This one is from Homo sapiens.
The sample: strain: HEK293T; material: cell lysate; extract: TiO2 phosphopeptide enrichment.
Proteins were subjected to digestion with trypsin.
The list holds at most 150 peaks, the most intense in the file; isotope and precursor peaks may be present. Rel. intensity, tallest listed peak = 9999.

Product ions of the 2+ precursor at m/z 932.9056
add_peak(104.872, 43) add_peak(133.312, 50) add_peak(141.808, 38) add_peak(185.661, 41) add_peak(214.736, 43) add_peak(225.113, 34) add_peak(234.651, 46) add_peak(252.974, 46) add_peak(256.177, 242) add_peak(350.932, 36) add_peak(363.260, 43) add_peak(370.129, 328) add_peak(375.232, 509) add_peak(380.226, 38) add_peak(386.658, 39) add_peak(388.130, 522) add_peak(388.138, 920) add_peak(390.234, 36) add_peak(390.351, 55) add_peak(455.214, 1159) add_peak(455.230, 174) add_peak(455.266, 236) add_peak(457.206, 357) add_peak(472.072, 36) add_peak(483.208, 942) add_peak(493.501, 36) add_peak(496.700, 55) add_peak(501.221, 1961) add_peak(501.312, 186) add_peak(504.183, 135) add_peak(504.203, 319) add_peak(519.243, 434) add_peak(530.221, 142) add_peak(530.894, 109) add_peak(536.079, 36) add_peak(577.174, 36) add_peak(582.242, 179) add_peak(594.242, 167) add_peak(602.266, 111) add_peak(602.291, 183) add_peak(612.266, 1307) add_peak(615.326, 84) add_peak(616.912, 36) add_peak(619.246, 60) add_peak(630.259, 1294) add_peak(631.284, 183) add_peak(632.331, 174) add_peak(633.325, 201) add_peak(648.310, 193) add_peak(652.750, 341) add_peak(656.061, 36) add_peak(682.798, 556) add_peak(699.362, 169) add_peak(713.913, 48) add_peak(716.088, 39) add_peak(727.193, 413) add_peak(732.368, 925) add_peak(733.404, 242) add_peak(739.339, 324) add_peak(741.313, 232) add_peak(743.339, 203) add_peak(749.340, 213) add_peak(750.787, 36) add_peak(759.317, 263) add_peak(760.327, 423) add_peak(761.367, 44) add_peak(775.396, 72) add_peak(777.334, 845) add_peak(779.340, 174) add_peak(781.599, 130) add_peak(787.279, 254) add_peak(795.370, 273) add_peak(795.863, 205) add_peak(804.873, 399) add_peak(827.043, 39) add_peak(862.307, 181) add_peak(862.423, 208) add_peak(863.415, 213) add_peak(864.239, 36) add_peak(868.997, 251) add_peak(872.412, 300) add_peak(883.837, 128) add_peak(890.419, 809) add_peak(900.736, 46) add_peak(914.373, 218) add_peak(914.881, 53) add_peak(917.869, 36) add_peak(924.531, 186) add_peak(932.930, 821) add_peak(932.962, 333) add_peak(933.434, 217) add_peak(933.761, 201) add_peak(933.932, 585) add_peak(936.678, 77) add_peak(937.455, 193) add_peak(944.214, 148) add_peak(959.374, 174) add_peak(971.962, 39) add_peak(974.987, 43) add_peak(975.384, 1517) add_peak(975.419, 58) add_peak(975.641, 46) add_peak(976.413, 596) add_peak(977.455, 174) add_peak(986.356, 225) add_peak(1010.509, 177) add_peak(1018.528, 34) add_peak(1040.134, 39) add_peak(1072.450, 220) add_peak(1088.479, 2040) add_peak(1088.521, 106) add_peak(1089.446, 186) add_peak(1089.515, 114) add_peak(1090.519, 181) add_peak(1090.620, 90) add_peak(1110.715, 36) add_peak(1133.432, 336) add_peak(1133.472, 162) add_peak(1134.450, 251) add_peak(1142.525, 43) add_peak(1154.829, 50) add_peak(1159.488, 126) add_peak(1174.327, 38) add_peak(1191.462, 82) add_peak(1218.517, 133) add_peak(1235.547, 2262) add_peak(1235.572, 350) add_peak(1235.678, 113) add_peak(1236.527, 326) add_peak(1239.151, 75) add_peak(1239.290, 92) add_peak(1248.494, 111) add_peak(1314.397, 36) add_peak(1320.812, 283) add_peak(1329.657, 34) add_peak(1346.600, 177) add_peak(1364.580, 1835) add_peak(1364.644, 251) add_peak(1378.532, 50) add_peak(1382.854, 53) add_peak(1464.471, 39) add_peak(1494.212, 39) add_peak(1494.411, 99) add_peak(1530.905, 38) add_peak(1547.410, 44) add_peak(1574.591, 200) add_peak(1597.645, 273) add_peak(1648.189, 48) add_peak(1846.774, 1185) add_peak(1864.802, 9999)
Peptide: EEEIEFLY(ph)NENTVR
ID confidence: almost certain
Runners-up: none found
Mods: phosphorylation on Y8; Formula: C78H118N19O32P; Monoisotopic mass: 1863.7928 Da; Precursor mass error: +2.1 ppm; Share of listed intensity explained: 58%; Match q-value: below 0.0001; Species: Homo sapiens; Measured neutral mass: 1863.797 Da; Order not fixed by the main ion series: N9-N11, T12-R14
Fragment ions:
1864.802,parent
1235.547,y9
1088.479,y8
501.221,b4
1364.580,y10
975.384,y7
630.259,b5
483.208,b4-18
732.368,y6
388.138,b3
777.334,b6
890.419,b7
682.798,y10^2+
375.232,y3
519.243,EIEF internal
1133.432,b8
370.129,b3-18
739.339,y11^2+
872.412,b7-18
759.317,b6-18
256.177,y2-18
749.340,a6
862.423,a7
1574.591,b12-17
1346.600,y10-18
1218.517,y9-17
602.266,a5